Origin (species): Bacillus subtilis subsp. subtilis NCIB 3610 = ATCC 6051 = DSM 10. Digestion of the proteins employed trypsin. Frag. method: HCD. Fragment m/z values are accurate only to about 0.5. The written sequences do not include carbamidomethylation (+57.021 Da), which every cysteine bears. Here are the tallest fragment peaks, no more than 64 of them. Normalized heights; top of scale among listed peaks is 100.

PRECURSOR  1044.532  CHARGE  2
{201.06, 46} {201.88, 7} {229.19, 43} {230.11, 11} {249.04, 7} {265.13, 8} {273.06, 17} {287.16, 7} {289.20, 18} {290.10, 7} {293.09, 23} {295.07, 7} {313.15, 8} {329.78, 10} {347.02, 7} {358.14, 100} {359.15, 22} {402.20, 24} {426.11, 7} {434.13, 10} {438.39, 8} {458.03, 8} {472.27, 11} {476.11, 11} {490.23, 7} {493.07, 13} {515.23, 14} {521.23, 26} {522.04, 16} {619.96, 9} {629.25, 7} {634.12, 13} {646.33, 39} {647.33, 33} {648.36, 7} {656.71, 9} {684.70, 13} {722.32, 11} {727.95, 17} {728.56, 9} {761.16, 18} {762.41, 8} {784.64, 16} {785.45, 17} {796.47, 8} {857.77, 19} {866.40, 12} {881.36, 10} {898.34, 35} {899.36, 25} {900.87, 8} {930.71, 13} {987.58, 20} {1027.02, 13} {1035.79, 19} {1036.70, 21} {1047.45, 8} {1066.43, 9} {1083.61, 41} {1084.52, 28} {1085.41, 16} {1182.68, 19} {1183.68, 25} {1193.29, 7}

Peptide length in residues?
A total of 18 residues.

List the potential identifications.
{"DIEYLSGQVGKHDMILNR": "99%"}

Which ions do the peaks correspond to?
201.06  a2
229.19  b2
289.20  y2
358.14  b3
359.15  b3 13C
402.20  y3
515.23  y4
521.23  b4
629.25  y5-NH3
646.33  y5
727.95  y13(2+)
784.64  y14(2+)
881.36  y7-NH3
898.34  y7
899.36  y7 13C
930.71  y16(2+)
1035.79  parent-H2O(2+)
1083.61  y9
1084.52  y9 13C
1182.68  y10

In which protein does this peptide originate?
Uncharacterized protein (zpaI, S5DTL1), residues 72 to 89.

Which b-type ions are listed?
b2, b3 and b4.

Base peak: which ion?
For m/z 358.14, the assignment is b3: the first 3 residues (DIE), charge 1+.

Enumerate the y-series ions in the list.
y2, y3, y4, y5, y7, y9, y10, y13, y14 and y16.